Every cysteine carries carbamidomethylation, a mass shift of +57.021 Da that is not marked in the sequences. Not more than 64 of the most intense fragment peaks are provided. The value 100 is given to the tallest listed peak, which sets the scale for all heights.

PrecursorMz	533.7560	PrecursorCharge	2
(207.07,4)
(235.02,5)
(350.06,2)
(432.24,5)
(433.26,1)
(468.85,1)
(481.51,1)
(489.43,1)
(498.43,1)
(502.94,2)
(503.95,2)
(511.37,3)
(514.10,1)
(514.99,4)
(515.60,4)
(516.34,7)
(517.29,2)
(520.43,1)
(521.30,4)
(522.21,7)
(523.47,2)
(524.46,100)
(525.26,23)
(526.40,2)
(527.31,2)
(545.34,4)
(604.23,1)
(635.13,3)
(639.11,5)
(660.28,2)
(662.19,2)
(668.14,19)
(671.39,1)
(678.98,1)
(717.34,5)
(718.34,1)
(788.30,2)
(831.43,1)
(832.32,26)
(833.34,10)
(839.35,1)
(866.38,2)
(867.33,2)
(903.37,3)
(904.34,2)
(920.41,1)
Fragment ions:
mz,ion
432.24,y4
545.34,y5
717.34,y7
832.32,y8
903.37,y9
235.02,b2
350.06,b3
522.21,b5
635.13,b6
833.34,b8
527.31,y5-18
207.07,a2
524.46,parent-18^2
433.26,y4 13C
718.34,y7 13C
904.34,y9 13C
Match: YADGDLPTSK (confidence 99%)
Modifications: none
Formula: C46H71N11O18
Theoretical neutral mass: 1065.4979 Da
Share of listed intensity explained: 64%
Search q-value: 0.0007
Observed mass: 1065.497 Da

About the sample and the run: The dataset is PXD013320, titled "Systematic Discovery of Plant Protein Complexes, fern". Sample source (organism): Ceratopteris richardii. Sample details: run type: fraction series; material: frond extract; extract: native extract, size exclusion chromatography. Digest: trypsin. The spectra were recorded on Orbitrap Fusion. Fragment tolerance: 0.5 m/z.